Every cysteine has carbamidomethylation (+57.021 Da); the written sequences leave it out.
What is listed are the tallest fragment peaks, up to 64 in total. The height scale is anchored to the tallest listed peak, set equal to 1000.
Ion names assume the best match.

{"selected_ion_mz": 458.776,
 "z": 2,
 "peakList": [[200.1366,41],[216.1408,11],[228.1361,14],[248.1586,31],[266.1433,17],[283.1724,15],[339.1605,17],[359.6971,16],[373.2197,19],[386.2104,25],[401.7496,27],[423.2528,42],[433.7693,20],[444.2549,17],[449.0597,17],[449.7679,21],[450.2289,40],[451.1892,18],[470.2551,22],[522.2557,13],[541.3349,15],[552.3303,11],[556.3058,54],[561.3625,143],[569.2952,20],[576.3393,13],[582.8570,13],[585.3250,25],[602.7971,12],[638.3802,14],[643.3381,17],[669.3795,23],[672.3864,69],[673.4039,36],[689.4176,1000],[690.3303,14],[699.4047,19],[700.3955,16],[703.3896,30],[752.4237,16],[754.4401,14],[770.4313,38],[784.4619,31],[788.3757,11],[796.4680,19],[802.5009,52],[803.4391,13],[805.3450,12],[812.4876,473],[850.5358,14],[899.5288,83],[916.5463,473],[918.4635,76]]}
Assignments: [(248.1586, "y2"), (561.3625, "y4"), (689.4176, "y5"), (802.5009, "y6"), (401.7496, "y6++"), (228.1361, "b2"), (556.3058, "b4"), (770.4313, "b6"), (672.3864, "y5-NH3"), (339.1605, "b3-NH3"), (752.4237, "b6-H2O"), (200.1366, "a2"), (449.7679, "precursor-H2O++"), (916.5463, "precursor")]
Top hit: NIQK[+72.0211]ITK, moderate

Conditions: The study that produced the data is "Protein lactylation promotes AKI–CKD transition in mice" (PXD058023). The biological source of the sample is Mus musculus. Cleavage enzyme: trypsin. Note that the instrument was timsTOF Pro. Where isotope peaks gave a fragment's charge, it was converted to its singly charged m/z.